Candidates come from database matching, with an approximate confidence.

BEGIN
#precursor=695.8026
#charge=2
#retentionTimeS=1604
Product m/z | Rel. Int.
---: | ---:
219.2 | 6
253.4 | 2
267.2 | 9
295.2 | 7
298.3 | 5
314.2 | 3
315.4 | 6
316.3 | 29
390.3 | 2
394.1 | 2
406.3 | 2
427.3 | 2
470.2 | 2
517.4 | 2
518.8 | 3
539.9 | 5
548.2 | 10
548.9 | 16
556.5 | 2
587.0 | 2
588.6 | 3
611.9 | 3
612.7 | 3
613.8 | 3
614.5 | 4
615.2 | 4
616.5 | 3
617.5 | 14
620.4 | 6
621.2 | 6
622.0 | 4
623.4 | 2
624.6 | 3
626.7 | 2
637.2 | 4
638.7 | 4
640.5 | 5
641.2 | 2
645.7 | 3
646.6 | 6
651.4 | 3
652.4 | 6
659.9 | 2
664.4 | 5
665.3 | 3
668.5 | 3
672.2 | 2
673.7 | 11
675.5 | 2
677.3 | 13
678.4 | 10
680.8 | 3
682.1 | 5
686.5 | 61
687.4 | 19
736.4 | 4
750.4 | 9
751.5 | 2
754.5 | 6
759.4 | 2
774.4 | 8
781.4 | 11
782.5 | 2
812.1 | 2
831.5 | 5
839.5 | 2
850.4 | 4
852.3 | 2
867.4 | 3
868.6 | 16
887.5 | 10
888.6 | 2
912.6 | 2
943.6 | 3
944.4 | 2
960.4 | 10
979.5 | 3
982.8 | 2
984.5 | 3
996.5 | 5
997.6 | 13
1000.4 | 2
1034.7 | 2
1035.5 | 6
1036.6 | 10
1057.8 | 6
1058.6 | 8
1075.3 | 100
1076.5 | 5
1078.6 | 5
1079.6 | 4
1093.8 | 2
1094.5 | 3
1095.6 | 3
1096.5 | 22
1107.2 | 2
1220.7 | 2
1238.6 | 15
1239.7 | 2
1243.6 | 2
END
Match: YMVENHGEDYK[Label:13C(6)]
Reliability: secure, 99%
Modified residues: a heavy SILAC label on K11; Elemental formula: C54[13C]6H85N15O21S; Calculated monoisotopic mass: 1389.5966 Da; Bonds covered: 9 of 10; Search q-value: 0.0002; Organism: Mus musculus; Neutral mass: 1389.591 Da; Residues whose order the peaks leave open: Y1-M2
What each peak is: y2 316.3; y5 617.5; y6 754.5; y7 868.6; y8 997.6; y9 1096.5; y9^2+ 548.9; b2 295.2; b6 774.4; b7 831.5; b8 960.4; b9 1075.3; b10 1238.6; y2-H2O 298.3; y6-H2O 736.4; y7-H2O 850.4; y8-H2O 979.5; y9-H2O 1078.6; b5-NH3 620.4; b9-NH3 1058.6; b10-H2O 1220.7; a2 267.2; prec-H2O^2+ 686.5; b10 isotope 1239.7

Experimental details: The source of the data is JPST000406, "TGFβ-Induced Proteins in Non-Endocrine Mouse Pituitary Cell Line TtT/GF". Sample from Mus musculus. Conditions of this sample: strain: TtT/GF; material: cultured cells; silac mix: vehicle (light) and TGFβ (heavy); fraction: fraction 4. Protease: trypsin. MS/MS acquired on LTQ Orbitrap. Expect fragment mass errors of up to 0.5 m/z.